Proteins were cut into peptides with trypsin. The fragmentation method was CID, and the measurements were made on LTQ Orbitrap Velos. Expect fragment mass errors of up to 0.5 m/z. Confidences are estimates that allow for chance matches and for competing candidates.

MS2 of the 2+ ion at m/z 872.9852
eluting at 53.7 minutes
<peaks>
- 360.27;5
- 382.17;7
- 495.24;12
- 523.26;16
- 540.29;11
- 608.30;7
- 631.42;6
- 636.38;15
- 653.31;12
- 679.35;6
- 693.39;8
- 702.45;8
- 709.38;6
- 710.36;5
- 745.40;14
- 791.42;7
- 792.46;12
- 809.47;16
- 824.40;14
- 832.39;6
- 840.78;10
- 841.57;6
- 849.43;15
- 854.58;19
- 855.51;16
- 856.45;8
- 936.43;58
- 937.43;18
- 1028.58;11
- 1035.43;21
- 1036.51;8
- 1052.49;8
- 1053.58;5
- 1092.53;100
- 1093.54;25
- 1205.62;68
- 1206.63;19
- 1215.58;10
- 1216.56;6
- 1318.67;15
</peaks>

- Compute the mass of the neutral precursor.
  Mass (neutral) 1743.956 Da, computed as (m/z − 1.00728) × 2.

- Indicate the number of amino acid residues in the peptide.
  The peptide has 19 residues.

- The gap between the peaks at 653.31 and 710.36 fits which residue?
  The step is 57.05; glycine (G) has residue mass 57.02 and matches it.

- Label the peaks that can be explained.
  360.27 -> y4; 631.42 -> y7; 702.45 -> y8; 849.43 -> y9; 936.43 -> y10; 1035.43 -> y11; 1092.53 -> y12; 1205.62 -> y13; 1318.67 -> y14; 540.29 -> b6; 653.31 -> b7; 710.36 -> b8; 809.47 -> b9; 1215.58 -> b13; 832.39 -> y9-NH3; 523.26 -> b6-NH3; 636.38 -> b7-NH3; 693.39 -> b8-NH3; 791.42 -> b9-H2O; 792.46 -> b9-NH3; 937.43 -> y10 13C; 1036.51 -> y11 13C; 1093.54 -> y12 13C; 1206.63 -> y13 13C; 1216.56 -> b13 13C

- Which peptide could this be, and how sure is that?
  LGANAILGVSM(ox)ATAVAAAK
Posterior probability: 0.99

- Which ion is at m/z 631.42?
  m/z 631.42 = y7; the last 7 residues (TAVAAAK), charge 1+.